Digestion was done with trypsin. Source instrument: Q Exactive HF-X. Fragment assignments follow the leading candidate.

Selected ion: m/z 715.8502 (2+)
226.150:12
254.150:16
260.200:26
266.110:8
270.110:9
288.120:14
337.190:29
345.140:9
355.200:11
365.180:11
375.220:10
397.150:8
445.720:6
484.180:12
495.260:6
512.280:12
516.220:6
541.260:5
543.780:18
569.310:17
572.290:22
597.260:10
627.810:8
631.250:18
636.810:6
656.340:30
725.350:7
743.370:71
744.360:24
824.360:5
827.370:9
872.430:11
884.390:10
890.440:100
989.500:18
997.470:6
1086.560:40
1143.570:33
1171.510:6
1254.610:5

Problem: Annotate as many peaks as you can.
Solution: 260.20 y2, 375.22 y3, 512.28 y4, 569.31 y5, 656.34 y6, 743.37 y7, 890.44 y8, 445.72 y8^2, 989.50 y9, 495.26 y9^2, 1086.56 y10, 543.78 y10^2, 1143.57 y11, 572.29 y11^2, 636.81 y12^2, 288.12 b3, 345.14 b4, 541.26 b6, 1171.51 b12, 725.35 y7-H2O, 872.43 y8-H2O, 1254.61 y12-H2O, 627.81 y12-H2O^2, 270.11 b3-H2O, 254.15 internal-GPV

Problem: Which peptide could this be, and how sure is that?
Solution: SAEGPVFSSGHDLK
Estimated confidence: confident

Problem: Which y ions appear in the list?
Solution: y2, y3, y4, y5, y6, y7, y8, y9, y10, y11 and y12.

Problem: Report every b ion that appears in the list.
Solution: b3, b4, b6 and b12.

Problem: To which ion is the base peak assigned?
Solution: The ion observed at m/z 890.440 is y8. It represents the last 8 residues (FSSGHDLK), charge 1+.